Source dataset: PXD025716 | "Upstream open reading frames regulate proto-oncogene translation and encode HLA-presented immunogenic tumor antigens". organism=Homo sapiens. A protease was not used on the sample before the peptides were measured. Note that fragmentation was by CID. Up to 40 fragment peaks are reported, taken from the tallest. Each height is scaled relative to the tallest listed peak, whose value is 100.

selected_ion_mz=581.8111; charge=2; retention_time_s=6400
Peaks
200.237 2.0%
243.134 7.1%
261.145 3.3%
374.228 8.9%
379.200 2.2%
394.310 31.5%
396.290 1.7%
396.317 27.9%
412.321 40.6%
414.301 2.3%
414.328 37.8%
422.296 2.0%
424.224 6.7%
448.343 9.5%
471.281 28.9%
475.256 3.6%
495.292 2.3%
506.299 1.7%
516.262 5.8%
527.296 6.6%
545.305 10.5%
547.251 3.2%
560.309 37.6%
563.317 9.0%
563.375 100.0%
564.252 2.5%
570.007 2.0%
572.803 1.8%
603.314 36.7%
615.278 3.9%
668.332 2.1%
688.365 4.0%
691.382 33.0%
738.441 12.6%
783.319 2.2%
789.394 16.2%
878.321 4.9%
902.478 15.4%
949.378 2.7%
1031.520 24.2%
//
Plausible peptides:
* VFDLQWLEL - 99%
PTMs: none | Elemental formula: C57H83N11O15 | Calculated mass: 1161.6070 Da | Precursor mass error: +0.5 ppm | Share of listed intensity explained: 29% | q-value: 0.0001 | Protein match: Protein Daple (CCDC88C, Q9P219) | Position in protein: 169-177 | Organism: Homo sapiens | Measured neutral mass: 1161.608 Da
Peak assignments: 261.15 y2; 374.23 y3; 560.31 y4; 688.37 y5; 475.26 b4; 603.31 b5; 789.39 b6; 902.48 b7; 1031.52 b8; 243.13 y2-H2O; 572.80 prec-H2O(2+)